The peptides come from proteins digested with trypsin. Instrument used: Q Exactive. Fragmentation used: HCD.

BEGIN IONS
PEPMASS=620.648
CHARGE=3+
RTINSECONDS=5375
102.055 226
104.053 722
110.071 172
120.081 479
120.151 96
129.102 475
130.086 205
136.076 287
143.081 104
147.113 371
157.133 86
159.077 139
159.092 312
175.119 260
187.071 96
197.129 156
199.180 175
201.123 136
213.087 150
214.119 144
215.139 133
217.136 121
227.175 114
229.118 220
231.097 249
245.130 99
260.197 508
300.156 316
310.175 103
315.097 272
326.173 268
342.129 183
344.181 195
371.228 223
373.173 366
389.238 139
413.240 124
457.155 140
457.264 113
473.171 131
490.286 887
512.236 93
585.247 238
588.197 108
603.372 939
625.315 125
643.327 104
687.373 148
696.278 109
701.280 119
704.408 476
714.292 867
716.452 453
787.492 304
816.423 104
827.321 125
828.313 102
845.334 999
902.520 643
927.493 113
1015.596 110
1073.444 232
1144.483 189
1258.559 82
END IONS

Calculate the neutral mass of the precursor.
Subtract 1.00728 from the m/z and multiply the result by 3: 1858.922 Da.

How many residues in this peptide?
16 residues in total.

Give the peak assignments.
| m/z | ion |
|---|---|
| 102.055 | imm(E) |
| 104.053 | imm(M) |
| 129.102 | y1-H2O |
| 130.086 | y1-NH3 |
| 147.113 | y1 |
| 159.077 | internal DA-CO |
| 187.071 | internal DA |
| 197.129 | internal IT-H2O |
| 199.180 | internal LI-CO |
| 201.123 | internal LD-CO |
| 213.087 | internal DP |
| 215.139 | internal IT |
| 217.136 | internal ML-CO |
| 227.175 | internal LI |
| 229.118 | internal LD |
| 231.097 | internal TE |
| 245.130 | internal ML |
| 260.197 | y2 |
| 300.156 | internal LDA |
| 326.173 | internal ITE-H2O |
| 342.129 | internal EDP |
| 344.181 | internal ITE |
| 371.228 | y3-H2O |
| 373.173 | b3 |
| 389.238 | y3 |
| 413.240 | internal LDAL |
| 457.155 | internal EDPD |
| 457.264 | internal LITE |
| 473.171 | internal PDEM |
| 490.286 | y4 |
| 585.247 | b5 |
| 603.372 | y5 |
| 696.278 | b6-H2O |
| 701.280 | internal PDEMLD |
| 714.292 | b6 |
| 716.452 | y6 |
| 787.492 | y7 |
| 827.321 | b7-H2O |
| 828.313 | b7-NH3 |
| 845.334 | b7 |
| 902.520 | y8 |
| 1015.596 | y9 |
| 1073.444 | b9 |
| 1144.483 | b10 |

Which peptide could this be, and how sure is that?
KEDPDEMLDALITEIK (prob. 0.99)